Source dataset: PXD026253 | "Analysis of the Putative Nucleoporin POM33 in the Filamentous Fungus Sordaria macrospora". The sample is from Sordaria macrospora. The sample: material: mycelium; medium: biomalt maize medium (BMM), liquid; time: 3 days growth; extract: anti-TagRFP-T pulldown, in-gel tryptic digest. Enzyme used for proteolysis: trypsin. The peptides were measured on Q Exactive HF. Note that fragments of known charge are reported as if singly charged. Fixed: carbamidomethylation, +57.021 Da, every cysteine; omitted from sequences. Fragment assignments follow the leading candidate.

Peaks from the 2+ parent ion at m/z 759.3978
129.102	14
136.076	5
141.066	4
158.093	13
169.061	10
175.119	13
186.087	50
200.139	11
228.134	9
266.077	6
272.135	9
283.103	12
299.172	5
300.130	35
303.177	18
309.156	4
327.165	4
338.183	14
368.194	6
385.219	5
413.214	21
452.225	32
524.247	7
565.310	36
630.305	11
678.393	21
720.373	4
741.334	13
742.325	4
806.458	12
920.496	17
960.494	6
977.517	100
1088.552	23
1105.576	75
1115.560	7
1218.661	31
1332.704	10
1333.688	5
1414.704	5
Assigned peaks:
| m/z | ion |
|---|---|
| 175.119 | y1+ +R |
| 338.183 | y2+ +Y |
| 452.225 | y3+ +N |
| 565.310 | y4+ +I |
| 678.393 | y5+ +I |
| 806.458 | y6+ +Q |
| 920.496 | y7+ +N |
| 977.517 | y8+ +G |
| 1105.576 | y9+ +Q |
| 1218.661 | y10+ +L |
| 1332.704 | y11+ +N |
| 186.087 | b2+ +NA |
| 300.130 | b3+ +N |
| 413.214 | b4+ +L |
| 960.494 | y8-NH3+ |
| 1088.552 | y9-NH3+ |
| 169.061 | b2-NH3+ |
| 283.103 | b3-NH3+ |
| 524.247 | b5-NH3+ |
| 158.093 | a2+ |
| 272.135 | a3+ |
| 385.219 | a4+ |
| 200.139 | int. NL-CO |
| 228.134 | int. NL |
| 299.172 | int. ANL |
| 136.076 | immonium Y |
Top hit: NANLQGNQIINYR (prob. 99%)
Mods: none; Molecular formula: C64H104N22O21; Monoisotopic mass: 1516.7746 Da; Error: +4.2 ppm; Explained intensity: 85%; Bonds covered: 11 of 12; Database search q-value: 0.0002; Protein: Clathrin heavy chain (SMACR_05963, A0A8S8ZQY1); Neutral mass: 1516.781 Da; Stretches of unproven order: N1-A2